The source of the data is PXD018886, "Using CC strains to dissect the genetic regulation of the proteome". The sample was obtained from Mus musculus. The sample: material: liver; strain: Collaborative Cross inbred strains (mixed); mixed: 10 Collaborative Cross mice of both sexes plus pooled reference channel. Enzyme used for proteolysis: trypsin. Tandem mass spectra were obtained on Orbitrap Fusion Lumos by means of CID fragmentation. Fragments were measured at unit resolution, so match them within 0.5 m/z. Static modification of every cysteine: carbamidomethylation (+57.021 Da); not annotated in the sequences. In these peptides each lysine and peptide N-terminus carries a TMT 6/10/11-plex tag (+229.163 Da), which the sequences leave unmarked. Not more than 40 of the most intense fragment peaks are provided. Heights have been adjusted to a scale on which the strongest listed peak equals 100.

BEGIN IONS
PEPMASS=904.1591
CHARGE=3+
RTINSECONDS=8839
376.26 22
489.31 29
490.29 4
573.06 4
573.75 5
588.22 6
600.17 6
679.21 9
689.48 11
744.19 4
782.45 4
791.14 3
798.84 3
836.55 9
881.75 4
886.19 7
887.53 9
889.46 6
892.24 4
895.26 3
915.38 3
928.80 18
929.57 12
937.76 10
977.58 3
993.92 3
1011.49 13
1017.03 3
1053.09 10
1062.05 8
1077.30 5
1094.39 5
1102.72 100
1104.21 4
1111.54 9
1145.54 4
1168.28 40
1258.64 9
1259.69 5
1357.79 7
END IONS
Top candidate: AEGISVEMVIVEDDSAFTVLK
Posterior probability: 0.99
Calculated monoisotopic mass: 2709.4552 Da
Precursor error: +0.1 ppm
Intensity explained: 78%
Bonds covered: 9 of 20
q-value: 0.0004
From protein: Triokinase/FMN cyclase (Tkfc, Q8VC30)
Species: Mus musculus
Observed mass: 2709.455 Da
What each peak is: y1 (376.26), y2 (489.31), y2 13C (490.29), b11++ (679.21), y4 (689.48), y5 (836.55), a7 (887.53), b7 (915.38), b16-H2O++ (928.80), b16++ (937.76), y7-NH3 (977.58), b17++ (1011.49), b18-H2O++ (1053.09), b18++ (1062.05), b19-H2O++ (1102.72), b19++ (1111.54), b9 (1145.54), b20++ (1168.28), b10 (1258.64), b10 13C (1259.69), b11 (1357.79)